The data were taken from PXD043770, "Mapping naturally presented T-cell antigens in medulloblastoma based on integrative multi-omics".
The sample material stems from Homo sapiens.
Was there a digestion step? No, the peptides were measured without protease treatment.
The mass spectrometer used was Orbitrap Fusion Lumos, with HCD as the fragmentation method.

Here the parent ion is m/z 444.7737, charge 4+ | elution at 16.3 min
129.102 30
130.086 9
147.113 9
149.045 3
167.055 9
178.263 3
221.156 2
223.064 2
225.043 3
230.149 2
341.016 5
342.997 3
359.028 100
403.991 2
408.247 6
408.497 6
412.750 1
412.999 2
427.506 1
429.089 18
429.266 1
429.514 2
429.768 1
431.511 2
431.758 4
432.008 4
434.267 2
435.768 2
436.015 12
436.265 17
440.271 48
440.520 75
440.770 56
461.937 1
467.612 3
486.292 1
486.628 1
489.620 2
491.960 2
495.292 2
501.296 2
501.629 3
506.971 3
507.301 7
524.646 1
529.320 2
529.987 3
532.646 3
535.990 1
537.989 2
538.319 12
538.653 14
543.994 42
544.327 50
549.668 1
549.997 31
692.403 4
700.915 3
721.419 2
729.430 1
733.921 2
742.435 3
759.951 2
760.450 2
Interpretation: KRRWMVRKMKTKK
Match probability: 0.95
Modified residues: none
Elemental formula: C78H142N28O15S2
Matched intensity: 58%
Source protein: U3 small nucleolar RNA-associated protein NOL7 (NOL7, Q9UMY1)
Position in protein: 245-257
Taxon: Homo sapiens
Observed mass: 1775.066 Da
Labelled peaks: 147.11 -> y1, 550.00 -> y12^3, 412.75 -> y12^4, 221.16 -> b3^2, 507.30 -> b7^2, 700.92 -> b10^2, 467.61 -> b10^3, 501.30 -> b11^3, 543.99 -> b12^3, 129.10 -> y1-H2O, 130.09 -> y1-NH3, 692.40 -> b10-NH3^2, 742.44 -> b11-H2O^2, 440.27 -> precursor-H2O^4, 440.52 -> precursor-NH3^4, 413.00 -> y12^4 M+1, 440.77 -> precursor-NH3^4 M+1, 544.33 -> b12^3 M+1